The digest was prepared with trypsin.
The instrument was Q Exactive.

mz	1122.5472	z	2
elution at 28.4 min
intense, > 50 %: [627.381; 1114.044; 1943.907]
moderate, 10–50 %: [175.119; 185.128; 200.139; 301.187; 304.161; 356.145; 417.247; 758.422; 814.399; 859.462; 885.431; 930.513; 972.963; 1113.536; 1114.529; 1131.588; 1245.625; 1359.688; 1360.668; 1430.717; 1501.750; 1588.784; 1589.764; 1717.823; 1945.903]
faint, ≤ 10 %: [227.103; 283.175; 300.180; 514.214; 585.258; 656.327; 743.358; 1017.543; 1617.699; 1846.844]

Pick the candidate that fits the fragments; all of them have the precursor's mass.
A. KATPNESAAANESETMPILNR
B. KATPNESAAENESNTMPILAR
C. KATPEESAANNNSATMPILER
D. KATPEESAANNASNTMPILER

The answer is KATPEESAANNNSATMPILER, option C. Matching b and y ions: 5 for A, 8 for B, 25 for C and 23 for D.

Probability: 0.99
Annotated peaks:
175.12	y1
200.14	b2
227.10	int PE
283.18	b3-18
301.19	b3
304.16	y2
356.15	int PEE
417.25	y3
514.21	int PEESA
627.38	y5
656.33	b6
743.36	b7
758.42	y6
814.40	b8
859.46	y7
885.43	b9
930.51	y8
1017.54	y9
1113.54	b11
1114.04	prec-17^2
1131.59	y10
1245.63	y11
1359.69	y12
1430.72	y13
1501.75	y14
1588.78	y15
1617.70	b16
1717.82	y16
1846.84	y17
1943.91	y18